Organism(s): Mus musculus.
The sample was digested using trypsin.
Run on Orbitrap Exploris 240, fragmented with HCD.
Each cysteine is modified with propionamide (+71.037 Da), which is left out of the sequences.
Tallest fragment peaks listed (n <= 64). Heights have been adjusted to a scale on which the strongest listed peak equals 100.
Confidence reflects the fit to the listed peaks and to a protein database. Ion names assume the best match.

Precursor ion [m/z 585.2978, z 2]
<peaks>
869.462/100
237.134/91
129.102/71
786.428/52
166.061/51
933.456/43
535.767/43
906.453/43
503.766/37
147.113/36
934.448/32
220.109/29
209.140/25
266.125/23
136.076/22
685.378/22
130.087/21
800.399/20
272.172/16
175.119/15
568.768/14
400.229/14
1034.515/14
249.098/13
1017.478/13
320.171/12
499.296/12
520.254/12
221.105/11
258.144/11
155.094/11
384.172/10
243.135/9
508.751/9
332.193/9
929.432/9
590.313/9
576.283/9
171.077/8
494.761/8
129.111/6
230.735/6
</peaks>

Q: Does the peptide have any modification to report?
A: Yes, it has oxidation on M3.

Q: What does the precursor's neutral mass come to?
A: The neutral mass is 1168.581 Da, from (m/z − 1.00728) × 2.

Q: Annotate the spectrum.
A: {"y1": 175.119, "y2": 272.172, "y3": 400.229, "y4": 499.296, "y5": 685.378, "y6": 786.428, "y7": 933.456, "y8 2+": 535.767, "b2": 237.134, "b3": 384.172, "y7-CH4SO": 869.462, "y8-CH4SO 2+": 503.766, "b3-CH4SO": 320.171, "a2": 209.140, "parent-H2O 2+": 576.283}

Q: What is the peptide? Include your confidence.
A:
* VHM(ox)TWVQPR (prob. 0.99)

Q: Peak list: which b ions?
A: b2 and b3.

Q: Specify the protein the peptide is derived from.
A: 26S proteasome non-ATPase regulatory subunit 13 (Psmd13, Q9WVJ2), residues 331 to 339.